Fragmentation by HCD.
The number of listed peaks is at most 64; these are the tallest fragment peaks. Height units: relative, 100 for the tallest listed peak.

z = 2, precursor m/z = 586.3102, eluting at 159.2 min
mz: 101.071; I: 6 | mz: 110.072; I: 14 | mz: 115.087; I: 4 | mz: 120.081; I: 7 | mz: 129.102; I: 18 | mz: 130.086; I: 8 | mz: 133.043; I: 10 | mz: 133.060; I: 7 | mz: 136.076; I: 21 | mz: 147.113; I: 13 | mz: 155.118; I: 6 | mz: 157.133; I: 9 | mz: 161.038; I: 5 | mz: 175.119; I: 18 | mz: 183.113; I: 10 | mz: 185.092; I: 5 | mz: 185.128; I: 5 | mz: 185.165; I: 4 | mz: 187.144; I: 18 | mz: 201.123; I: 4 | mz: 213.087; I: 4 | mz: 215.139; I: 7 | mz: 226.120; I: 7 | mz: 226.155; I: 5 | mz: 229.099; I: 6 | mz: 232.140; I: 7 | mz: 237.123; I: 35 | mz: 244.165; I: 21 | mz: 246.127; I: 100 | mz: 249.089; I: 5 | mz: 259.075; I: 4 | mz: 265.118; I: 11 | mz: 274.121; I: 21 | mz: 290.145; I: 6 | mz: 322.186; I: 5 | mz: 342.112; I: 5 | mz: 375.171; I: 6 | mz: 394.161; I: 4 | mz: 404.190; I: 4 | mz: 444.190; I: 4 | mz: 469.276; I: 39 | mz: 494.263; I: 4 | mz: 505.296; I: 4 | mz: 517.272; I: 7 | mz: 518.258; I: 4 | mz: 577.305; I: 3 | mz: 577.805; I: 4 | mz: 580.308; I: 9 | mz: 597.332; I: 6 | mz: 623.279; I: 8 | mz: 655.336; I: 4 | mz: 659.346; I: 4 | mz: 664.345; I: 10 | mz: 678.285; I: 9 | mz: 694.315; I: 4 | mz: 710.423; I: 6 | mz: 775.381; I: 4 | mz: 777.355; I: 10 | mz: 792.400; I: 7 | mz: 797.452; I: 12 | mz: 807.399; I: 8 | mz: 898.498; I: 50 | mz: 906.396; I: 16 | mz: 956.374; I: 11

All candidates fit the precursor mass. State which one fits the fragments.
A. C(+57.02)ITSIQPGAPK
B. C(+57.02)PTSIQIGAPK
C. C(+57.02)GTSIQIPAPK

A fits best. Number of matched b and y ions: 9 for A, 2 for B and 2 for C.

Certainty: 0.99
Peak labels:
  101.07 immonium Q
  129.10 y1-H2O+
  130.09 y1-NH3+
  133.04 a1+
  147.11 y1+
  183.11 internal SI-H2O
  187.14 internal IT-CO
  201.12 internal SI
  215.14 internal IT
  226.12 internal QP
  226.16 y2-H2O+
  244.17 y2+
  246.13 a2+
  274.12 b2+
  375.17 b3+
  444.19 b4-H2O+
  469.28 y5+
  577.31 p-H2O++
  577.81 p-H2O++ isotope
  580.31 y6-NH3+
  597.33 y6+
  710.42 y7+
  797.45 y8+
  898.50 y9+